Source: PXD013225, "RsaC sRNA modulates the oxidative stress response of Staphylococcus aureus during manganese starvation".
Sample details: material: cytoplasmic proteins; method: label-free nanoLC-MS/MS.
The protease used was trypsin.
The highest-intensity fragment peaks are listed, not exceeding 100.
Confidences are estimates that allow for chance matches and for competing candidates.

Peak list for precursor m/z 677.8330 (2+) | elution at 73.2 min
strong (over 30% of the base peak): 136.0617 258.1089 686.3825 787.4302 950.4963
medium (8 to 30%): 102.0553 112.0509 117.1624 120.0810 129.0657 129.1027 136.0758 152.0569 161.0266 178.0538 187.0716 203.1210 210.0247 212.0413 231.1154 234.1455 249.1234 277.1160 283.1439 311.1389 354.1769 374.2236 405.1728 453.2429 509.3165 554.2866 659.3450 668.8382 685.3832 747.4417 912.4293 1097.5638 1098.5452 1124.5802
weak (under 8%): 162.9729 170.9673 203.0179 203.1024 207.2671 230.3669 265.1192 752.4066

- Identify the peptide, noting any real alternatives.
  AGEFYTPQQVSK
Estimated confidence: firm, 99%

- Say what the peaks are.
  immonium E 102.0553
immonium F 120.0810
b2 129.0657
y1-H2O 129.1027
immonium Y 136.0758
GE internal 187.0716
y2 234.1455
EF-CO internal 249.1234
b3 258.1089
YT internal 265.1192
EF internal 277.1160
FY-CO internal 283.1439
FY internal 311.1389
PQQ internal 354.1769
b4 405.1728
PQQV internal 453.2429
precursor-H2O 2+ 668.8382
y6 686.3825
y7 787.4302
y8 950.4963
y9 1097.5638

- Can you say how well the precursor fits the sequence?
  Theory gives m/z 677.8355; the error is then -3.7 ppm.

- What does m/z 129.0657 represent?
  mz=129.0657; ion=b2; description=the first 2 residues (AG), charge 1+

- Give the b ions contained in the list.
  b2, b3 and b4.